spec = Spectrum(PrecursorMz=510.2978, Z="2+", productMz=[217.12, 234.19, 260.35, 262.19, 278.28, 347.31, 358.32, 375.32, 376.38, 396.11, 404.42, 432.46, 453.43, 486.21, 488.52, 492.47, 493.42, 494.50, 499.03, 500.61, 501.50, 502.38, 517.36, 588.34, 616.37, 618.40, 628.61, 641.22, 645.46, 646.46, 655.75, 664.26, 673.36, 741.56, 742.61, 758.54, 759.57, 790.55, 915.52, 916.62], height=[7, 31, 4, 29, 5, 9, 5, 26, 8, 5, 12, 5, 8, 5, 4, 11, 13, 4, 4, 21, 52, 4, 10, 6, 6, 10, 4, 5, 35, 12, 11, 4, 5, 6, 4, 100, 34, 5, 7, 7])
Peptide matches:
1. NFLQIGSLK	secure
Calculated monoisotopic mass: 1018.5811 Da; Intensity explained: 74%; Bond coverage: 7 of 8; Neutral mass: 1018.581 Da
Fragment ions: 234.19 (a2), 260.35 (y2), 262.19 (b2), 347.31 (y3 or a3), 358.32 (b3-NH3), 375.32 (b3), 376.38 (b3 13C), 404.42 (y4), 453.43 (y8++), 486.21 (b4-NH3), 501.50 (precursor-H2O++), 517.36 (y5), 588.34 (a5), 616.37 (b5), 645.46 (y6), 646.46 (y6 13C), 673.36 (b6), 741.56 (y7-NH3), 758.54 (y7), 759.57 (y7 13C)

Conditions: The study covers Bathymodiolus thermophilus and Bathymodiolus azoricus. Recorded for this sample: material: gill tissue. The proteins underwent trypsin digestion. MS2 resolution: low (0.5 m/z tolerance).